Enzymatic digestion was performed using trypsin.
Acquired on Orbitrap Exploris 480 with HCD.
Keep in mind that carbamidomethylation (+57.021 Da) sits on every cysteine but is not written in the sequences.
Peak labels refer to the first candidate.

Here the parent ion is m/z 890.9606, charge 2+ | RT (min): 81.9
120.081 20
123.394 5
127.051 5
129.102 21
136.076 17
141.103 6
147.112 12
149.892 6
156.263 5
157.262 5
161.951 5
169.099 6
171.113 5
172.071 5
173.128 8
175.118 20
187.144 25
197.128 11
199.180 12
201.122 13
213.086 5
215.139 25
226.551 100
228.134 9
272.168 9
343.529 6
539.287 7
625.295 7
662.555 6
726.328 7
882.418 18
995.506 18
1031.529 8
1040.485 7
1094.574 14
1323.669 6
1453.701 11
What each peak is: 147.112 = y1 +K | 726.328 = y6 | 882.418 = y8 +GV | 995.506 = y9 +L | 1094.574 = y10 +V | 1453.701 = y13 +NNM | 215.139 = b2 +TL | 129.102 = y1-H2O | 197.128 = b2-H2O | 539.287 = b5-NH3 | 187.144 = a2 | 136.076 = Y immonium
Suggested sequence: TLINNMVLGVTEGYEK [near certain]
Modifications: none
Cleavages seen: 7 of 15
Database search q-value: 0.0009
Order not shown by the fragments: T1-L2, N4-M6, G9-V10, T11-E15